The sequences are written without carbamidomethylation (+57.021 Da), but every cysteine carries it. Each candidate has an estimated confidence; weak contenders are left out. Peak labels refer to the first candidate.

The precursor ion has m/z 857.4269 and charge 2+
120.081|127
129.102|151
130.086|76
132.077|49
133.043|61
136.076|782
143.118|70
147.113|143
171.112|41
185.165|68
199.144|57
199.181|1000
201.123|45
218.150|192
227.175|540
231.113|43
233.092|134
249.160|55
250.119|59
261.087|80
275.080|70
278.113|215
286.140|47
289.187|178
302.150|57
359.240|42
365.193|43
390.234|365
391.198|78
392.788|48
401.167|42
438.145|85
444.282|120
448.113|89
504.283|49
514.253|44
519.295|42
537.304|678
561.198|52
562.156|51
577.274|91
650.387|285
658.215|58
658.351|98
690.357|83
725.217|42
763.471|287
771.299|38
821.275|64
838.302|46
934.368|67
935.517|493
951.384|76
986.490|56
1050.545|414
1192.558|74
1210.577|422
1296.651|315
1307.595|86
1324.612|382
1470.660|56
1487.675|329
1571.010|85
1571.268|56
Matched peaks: [(147.113, "y1 +K"), (218.150, "y2 +A"), (289.187, "y3 +A"), (537.304, "y5 +FT"), (650.387, "y6 +I"), (763.471, "y7 +L"), (935.517, "y9 +GD"), (1050.545, "y10 +D"), (1210.577, "y11 +C"), (1487.675, "y13 +YN"), (227.175, "b2 +II"), (390.234, "b3 +Y"), (504.283, "b4 +N"), (951.384, "b8"), (1324.612, "b11 +LIF"), (129.102, "y1-H2O"), (130.086, "y1-NH3"), (201.123, "y2-NH3"), (519.295, "y5-H2O"), (1192.558, "y11-H2O"), (1470.660, "y13-NH3"), (934.368, "b8-NH3"), (1307.595, "b11-NH3"), (199.181, "a2"), (250.119, "int(YN-CO)"), (275.080, "int(NC)"), (278.113, "int(YN)"), (286.140, "int(GDL)"), (391.198, "int(IYN)"), (401.167, "int(DGDL)"), (438.145, "int(YNC)"), (448.113, "int(CDGD)"), (120.081, "imm. F"), (133.043, "imm. C(cam)"), (136.076, "imm. Y")]
Proposed sequence: IIYNCDGDLIFTAAK (confidence 99%)
Mods: only the fixed ones; Molecular formula: C77H120N18O24S; Calculated monoisotopic mass: 1712.8444 Da; Precursor error: -3.0 ppm; Backbone bonds with an ion: 12 of 14; Species: Schistosoma mansoni; Neutral mass: 1712.839 Da; Stretches of unproven order: G7-D8

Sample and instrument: Organism(s): Schistosoma mansoni. Sample conditions: material: esophageal fragment; time: adult, 45 days after mouse infection. Proteins were proteolysed with trypsin.